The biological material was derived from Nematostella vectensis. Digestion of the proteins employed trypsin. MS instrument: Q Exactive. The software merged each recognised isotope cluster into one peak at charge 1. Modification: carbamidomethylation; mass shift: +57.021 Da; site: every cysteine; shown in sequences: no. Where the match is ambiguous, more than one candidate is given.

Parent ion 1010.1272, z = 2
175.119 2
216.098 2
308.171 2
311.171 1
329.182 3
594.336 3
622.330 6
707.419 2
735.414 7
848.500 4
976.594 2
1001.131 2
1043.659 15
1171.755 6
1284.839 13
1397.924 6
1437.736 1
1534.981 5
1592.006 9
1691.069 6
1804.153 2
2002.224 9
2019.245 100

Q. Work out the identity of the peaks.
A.
175.119 y1
216.098 b2
308.171 int GHI
311.171 b3-H2O
329.182 b3
594.336 a6
622.330 b6
707.419 a7
735.414 b7
848.500 b8
976.594 b9
1001.131 precursor-H2O(2+)
1043.659 y9
1171.755 y10
1284.839 y11
1397.924 y12
1534.981 y13
1592.006 y14
1691.069 y15
1804.153 y16
2019.245 precursor

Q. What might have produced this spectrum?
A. NTIVGHILKPTIFALLLR, 99%

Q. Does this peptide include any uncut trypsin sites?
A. The peptide contains none.

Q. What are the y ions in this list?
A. y1, y9, y10, y11, y12, y13, y14, y15 and y16.

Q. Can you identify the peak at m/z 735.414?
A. The annotation at m/z 735.414 is b7, which stands for the first 7 residues (NTIVGHI), charge 1+.